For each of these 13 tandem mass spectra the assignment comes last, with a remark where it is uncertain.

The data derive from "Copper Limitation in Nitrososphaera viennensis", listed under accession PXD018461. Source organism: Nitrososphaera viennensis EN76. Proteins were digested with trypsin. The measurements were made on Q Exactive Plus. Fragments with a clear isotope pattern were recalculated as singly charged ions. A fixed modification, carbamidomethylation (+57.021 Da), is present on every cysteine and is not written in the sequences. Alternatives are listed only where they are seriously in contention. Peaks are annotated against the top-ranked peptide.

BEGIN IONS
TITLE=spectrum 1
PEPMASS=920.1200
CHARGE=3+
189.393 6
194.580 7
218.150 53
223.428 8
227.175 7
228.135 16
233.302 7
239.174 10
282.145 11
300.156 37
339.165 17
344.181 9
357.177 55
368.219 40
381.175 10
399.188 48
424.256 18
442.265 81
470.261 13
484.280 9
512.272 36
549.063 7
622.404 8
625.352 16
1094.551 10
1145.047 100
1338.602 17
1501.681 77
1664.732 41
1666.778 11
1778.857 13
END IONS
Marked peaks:
y2	218.150
y9	1094.551
y12	1501.681
y13	1664.732
y19++	1145.047
b3	300.156
b4	357.177
b5	470.261
b3-H2O	282.145
b4-H2O	339.165
a5	442.265
LL internal	227.175
TEL internal	344.181
PATE internal	399.188
PATEL internal	512.272
PATELL internal	625.352
Call: GLEGLPATELLYYEDESIREFDAK
Estimated probability: 0.90
Runners-up: none close
Mass error: -0.1 ppm
Protein match: Alanine--tRNA ligase (alaS, A0A060HL87)
Protein positions: 490-513
Observed mass: 2757.338 Da

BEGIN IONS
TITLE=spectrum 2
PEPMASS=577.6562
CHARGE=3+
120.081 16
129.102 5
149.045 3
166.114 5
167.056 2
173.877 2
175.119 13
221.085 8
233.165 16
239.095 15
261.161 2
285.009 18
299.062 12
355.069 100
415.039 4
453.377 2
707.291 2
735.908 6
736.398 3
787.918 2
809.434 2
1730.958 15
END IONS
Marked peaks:
y1	175.119
y2++	166.114
y12++	735.908
y13++	809.434
b2	261.161
a2	233.165
prec	1730.958
imm(F)	120.081
Call: LFDEVVRELVAERR
Estimated probability: 0.90
Runners-up: none close
Mass error: -0.4 ppm
Protein match: Uncharacterized protein (NVIE_022030, A0A060HIR4)
Protein positions: 205-218
Observed mass: 1729.947 Da

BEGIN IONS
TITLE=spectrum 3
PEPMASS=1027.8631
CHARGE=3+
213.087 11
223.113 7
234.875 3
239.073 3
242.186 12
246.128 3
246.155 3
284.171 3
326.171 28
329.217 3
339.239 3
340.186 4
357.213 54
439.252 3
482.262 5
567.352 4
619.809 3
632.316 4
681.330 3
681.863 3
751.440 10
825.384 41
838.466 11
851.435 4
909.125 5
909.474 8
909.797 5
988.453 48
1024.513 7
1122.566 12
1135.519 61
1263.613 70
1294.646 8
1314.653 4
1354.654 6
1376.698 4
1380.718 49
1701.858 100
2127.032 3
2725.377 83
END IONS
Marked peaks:
y2	246.155
y6	681.330
y8	825.384
y9	988.453
y10	1135.519
y11	1263.613
y11++	632.316
y12	1376.698
y15	1701.858
y15++	851.435
y20++	1122.566
y24++	1314.653
y25	2725.377
y25+++	909.125
b2	242.186
b3	357.213
b7	751.440
b8	838.466
b13	1380.718
b3-NH3	340.186
b13-H2O++	681.863
a3	329.217
DP internal	213.087
IDP internal	326.171
PDLI internal	439.252
PPTVS internal	482.262
PDLIK internal	567.352
Call: KIDPPTVSPNMTVPDLIKFYGSTGYNAR
Estimated probability: 0.90
Runners-up: none close
Mass error: +1.1 ppm
Protein match: Deoxyhypusine synthase (dys1, A0A060HMS3)
Protein positions: 83-110
Observed mass: 3080.567 Da

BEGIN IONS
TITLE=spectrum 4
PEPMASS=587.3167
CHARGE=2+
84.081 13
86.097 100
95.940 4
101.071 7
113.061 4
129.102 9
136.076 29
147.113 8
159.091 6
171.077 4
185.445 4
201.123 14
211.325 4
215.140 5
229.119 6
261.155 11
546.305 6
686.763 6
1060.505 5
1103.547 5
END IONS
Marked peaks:
y1	147.113
y2	261.155
y4	546.305
b2	229.119
y1-H2O	129.102
a2	201.123
TI internal	215.140
imm(K-NH3)	84.081
imm(L/I)	86.097
imm(Q)	101.071
imm(W)	159.091
Call: IDQGTIWVNK
Estimated probability: 0.90
Runners-up: none close
Mass error: -0.1 ppm
Protein match: Large ribosomal subunit protein uL10 (rpl10p, A0A060HH77)
Protein positions: 154-163
Observed mass: 1172.619 Da

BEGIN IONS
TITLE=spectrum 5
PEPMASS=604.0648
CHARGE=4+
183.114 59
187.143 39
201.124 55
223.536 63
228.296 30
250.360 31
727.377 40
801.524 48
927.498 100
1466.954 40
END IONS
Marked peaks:
y6	727.377
y8	927.498
b2	201.124
b2-H2O	183.114
Call: VTLYESGHVVGGSTVTVEHEGKK
Estimated probability: 0.60
Runners-up: none of these, probability 0.40
Observed mass: 2412.230 Da

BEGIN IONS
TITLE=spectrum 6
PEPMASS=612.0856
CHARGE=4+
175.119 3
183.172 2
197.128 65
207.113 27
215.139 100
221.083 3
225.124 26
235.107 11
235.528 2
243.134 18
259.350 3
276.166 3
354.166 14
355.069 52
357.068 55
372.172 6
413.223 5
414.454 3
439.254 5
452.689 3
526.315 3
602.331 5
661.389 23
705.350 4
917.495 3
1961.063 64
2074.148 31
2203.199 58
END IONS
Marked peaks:
y1	175.119
y2	276.166
y3	413.223
y3++	207.113
y4	526.315
y11++	661.389
y15+++	602.331
y17	1961.063
y18	2074.148
y19	2203.199
b2	243.134
b3	372.172
b2-H2O	225.124
b3-H2O	354.166
a2	215.139
VP internal	197.128
Call: EIEIGVPDRDGRLEVLQIHTR
Estimated probability: 0.90
Runners-up: none close
Mass error: -0.1 ppm
Protein match: Cell division cycle protein 48 (cdc48-3, A0A060HPG6)
Protein positions: 350-370
Observed mass: 2444.313 Da

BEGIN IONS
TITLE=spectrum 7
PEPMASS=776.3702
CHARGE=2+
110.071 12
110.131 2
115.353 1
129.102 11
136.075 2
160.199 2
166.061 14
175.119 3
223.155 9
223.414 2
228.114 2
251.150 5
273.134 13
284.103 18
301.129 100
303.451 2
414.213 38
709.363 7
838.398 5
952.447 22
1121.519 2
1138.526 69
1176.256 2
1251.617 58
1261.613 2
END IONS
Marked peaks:
y1	175.119
y6	709.363
y7	838.398
y8	952.447
y9	1138.526
y10	1251.617
b2	301.129
b3	414.213
a2	273.134
HI-CO internal	223.155
HI internal	251.150
imm(H)	110.071
imm(Y)	136.075
Call: YHIWNESYVNAR
Estimated probability: 0.99
Runners-up: none close
Mass error: -0.5 ppm
Protein match: DUF1802 family protein (NVIE_3025, A0A060HUZ7)
Protein positions: 103-114
Observed mass: 1550.726 Da

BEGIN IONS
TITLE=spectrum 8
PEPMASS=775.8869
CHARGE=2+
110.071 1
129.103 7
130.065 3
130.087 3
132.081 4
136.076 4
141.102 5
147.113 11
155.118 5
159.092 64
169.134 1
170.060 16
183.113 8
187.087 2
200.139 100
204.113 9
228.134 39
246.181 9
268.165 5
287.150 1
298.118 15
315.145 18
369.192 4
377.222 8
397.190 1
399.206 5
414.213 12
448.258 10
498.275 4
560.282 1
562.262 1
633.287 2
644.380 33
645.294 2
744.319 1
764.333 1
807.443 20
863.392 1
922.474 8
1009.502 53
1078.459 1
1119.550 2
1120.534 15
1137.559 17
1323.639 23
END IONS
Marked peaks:
y1	147.113
y2	246.181
y3	377.222
y4	448.258
y6	644.380
y7	807.443
y8	922.474
y9	1009.502
y10	1137.559
y11	1323.639
b2	228.134
b3	414.213
y1-H2O	129.103
y1-NH3	130.087
y10-H2O	1119.550
y10-NH3	1120.534
y10-H2O++	560.282
b3-NH3	397.190
a2	200.139
PVA internal	268.165
WQ-CO internal	287.150
WQ internal	315.145
PVAM internal	399.206
PVAMV internal	498.275
imm(Y)	136.076
imm(W)	159.092
Call: NIWQSDYPVAMVK
Estimated probability: 0.99
Runners-up: none close
Mass error: -0.4 ppm
Protein match: Putative aldolase LsrF (lsrF, A0A060HEH8)
Protein positions: 224-236
Observed mass: 1549.759 Da

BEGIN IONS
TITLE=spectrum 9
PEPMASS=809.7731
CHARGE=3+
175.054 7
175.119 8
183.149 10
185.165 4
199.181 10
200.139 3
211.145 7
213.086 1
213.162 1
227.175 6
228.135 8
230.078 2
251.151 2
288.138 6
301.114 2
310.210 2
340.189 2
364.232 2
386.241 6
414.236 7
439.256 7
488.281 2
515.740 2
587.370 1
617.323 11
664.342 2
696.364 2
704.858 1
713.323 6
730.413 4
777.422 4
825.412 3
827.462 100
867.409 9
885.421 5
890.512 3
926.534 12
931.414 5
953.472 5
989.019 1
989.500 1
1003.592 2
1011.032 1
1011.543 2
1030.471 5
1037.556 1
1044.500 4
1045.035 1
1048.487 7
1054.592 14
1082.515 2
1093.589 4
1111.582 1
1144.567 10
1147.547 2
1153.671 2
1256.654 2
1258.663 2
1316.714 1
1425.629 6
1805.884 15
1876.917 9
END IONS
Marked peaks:
y1	175.119
y4	488.281
y5	617.323
y6	730.413
y7	827.462
y7++	414.236
y8	926.534
y9	1054.592
y10	1153.671
y11	1316.714
b2	227.175
b10	1111.582
y9-NH3	1037.556
b10-H2O	1093.589
b11-H2O	1256.654
a2	199.181
LP-CO internal	183.149
LV-CO internal	185.165
VQ-CO internal	200.139
LP internal	211.145
LV internal	213.162
VQ internal	228.135
PLV internal	310.210
PIE internal	340.189
PLVE internal	439.256
Call: LLPLVESEETYVQVPIEIAER
Estimated probability: 0.99
Runners-up: none close
Mass error: +1.2 ppm
Protein match: Putative FAD-dependent, fixCX-like electron-transfer flavoprotein (fixC, A0A060HIH7)
Protein positions: 507-527
Observed mass: 2426.297 Da

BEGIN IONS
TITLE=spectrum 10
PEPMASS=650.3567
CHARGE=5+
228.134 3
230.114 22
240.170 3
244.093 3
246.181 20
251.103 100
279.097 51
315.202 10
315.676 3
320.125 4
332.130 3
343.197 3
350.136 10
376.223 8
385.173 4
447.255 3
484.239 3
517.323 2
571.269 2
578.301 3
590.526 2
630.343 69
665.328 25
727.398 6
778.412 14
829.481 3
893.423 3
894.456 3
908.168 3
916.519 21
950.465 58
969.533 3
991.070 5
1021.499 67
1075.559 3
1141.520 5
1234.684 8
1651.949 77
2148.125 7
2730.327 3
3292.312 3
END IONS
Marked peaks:
y2	246.181
y6	630.343
y6++	315.676
y8	829.481
y9	916.519
y16	1651.949
b3	230.114
b4	343.197
a4	315.202
LGG internal	228.134
PGTE internal	385.173
PGTEV internal	484.239
Call: ASALGGAGGGDRNLASQIPGRVVNISAKPGTEVK
Estimated probability: 0.60
Runners-up: none of these, probability 0.40
Observed mass: 3246.747 Da

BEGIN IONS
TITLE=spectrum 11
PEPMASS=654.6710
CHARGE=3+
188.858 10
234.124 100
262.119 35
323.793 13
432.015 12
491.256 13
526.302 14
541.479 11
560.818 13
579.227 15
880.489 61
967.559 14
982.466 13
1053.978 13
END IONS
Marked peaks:
y4	526.302
y7	880.489
b2	262.119
a2	234.124
Call: NFIQTYDSLPEKHEIK
Estimated probability: 0.60
Runners-up: none of these, probability 0.40
Observed mass: 1960.991 Da

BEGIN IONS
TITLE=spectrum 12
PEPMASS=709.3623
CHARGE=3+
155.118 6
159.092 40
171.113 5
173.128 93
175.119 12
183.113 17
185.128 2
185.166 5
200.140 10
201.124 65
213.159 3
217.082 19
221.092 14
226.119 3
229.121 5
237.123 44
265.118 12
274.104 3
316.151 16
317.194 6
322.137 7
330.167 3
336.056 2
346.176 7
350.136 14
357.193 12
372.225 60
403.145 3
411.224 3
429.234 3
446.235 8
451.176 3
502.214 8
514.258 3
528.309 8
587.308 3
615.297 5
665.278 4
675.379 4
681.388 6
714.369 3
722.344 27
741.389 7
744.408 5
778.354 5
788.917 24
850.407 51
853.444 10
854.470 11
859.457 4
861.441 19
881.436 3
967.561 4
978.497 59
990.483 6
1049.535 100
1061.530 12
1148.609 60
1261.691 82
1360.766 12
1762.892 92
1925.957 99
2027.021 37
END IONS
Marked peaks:
y1	175.119
y3	317.194
y4	446.235
y6	722.344
y7	850.407
y9	1049.535
y10	1148.609
y11	1261.691
y12	1360.766
y14++	788.917
y15++	853.444
y16	1762.892
y17	1925.957
y18	2027.021
b2	201.124
b2-H2O	183.113
b3-H2O	346.176
a2	173.128
VA internal	171.113
VL-CO internal	185.166
AK internal	200.140
VL internal	213.159
ES internal	217.082
YG internal	221.092
EV internal	229.121
TY-CO internal	237.123
TY internal	265.118
GES internal	274.104
SEV internal	316.151
YGE internal	350.136
GESE internal	403.145
SEVL internal	429.234
Call: VTYGESEVLVAKQFEEAAR
Estimated probability: 0.99
Runners-up: none close
Mass error: -1.9 ppm
Protein match: Stomatin-like protein (NVIE_014050, A0A060HG84)
Protein positions: 228-246
Observed mass: 2125.065 Da

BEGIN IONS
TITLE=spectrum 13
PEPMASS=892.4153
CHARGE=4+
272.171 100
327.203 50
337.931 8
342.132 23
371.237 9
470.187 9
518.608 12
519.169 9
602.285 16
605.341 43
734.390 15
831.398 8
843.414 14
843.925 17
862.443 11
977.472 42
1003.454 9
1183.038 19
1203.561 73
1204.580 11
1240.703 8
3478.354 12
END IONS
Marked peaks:
y2	272.171
y3	371.237
y5	605.341
y6	734.390
y7	862.443
y8	977.472
y10	1203.561
y10++	602.285
b5	519.169
b15++	843.414
DPE internal	342.132
PEDQ internal	470.187
Call: DDSNSKPEPAREFVIVMGEFDPEDQESFVPR
Estimated probability: 0.90
Runners-up: none close
Mass error: +0.4 ppm
Protein match: Copper-containing nitrite reductase (aniA, A0A060HSA2)
Protein positions: 181-211
Observed mass: 3565.632 Da